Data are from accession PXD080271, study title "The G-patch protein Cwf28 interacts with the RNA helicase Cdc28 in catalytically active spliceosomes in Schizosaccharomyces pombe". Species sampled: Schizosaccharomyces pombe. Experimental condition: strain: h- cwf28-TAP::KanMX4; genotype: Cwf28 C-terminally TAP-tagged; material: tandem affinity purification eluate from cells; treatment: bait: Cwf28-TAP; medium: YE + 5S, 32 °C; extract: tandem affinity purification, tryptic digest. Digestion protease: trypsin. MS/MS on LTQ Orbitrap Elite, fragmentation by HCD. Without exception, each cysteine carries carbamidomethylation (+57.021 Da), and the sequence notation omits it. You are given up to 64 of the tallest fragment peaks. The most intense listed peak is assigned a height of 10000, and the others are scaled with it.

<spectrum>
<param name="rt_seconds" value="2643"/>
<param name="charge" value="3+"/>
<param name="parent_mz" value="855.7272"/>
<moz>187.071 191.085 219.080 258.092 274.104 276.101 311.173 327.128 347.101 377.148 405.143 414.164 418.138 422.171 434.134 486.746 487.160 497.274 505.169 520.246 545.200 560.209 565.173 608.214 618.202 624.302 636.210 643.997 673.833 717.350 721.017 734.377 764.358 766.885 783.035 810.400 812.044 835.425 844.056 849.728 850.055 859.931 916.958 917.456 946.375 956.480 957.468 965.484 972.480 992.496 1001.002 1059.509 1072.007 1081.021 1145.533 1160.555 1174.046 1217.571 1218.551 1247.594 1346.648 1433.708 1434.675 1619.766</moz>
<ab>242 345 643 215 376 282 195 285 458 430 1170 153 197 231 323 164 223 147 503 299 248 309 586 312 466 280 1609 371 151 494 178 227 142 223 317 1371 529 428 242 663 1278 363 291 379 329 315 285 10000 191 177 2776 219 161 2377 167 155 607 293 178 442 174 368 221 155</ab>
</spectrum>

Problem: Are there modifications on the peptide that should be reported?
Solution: None.

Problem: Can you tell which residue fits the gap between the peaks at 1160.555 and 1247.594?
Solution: The spacing of 87.039 matches serine (S), whose residue mass is 87.032.

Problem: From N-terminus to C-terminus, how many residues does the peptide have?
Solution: 26 residues in total.

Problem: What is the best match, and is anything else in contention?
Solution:
- MSGECAPNVSVSVSTSHTTISGGGSR, confident, 99%

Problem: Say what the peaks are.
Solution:
520.246,y6
734.377,y8
835.425,y9
972.480,y10
486.746,y10++
1059.509,y11
1160.555,y12
1247.594,y13
624.302,y13++
1346.648,y14
673.833,y14++
1433.708,y15
717.350,y15++
766.885,y16++
810.400,y17++
859.931,y18++
916.958,y19++
965.484,y20++
1001.002,y21++
1081.021,y22++
1145.533,y23++
1174.046,y24++
783.035,y24+++
1217.571,y25++
812.044,y25+++
219.080,b2
276.101,b3
405.143,b4
565.173,b5
636.210,b6
946.375,b9
956.480,y20-H2O++
992.496,y21-NH3++
1072.007,y22-H2O++
258.092,b3-H2O
618.202,b6-H2O
191.085,a2
377.148,a4
608.214,a6
849.728,precursor-H2O+++
850.055,precursor-NH3+++
187.071,int(GE)
274.104,int(SGE)
311.173,int(PNV)
347.101,int(GEC)
418.138,int(GECA)
434.134,int(SGEC)
497.274,int(PNVSV)
917.456,y19++ iso1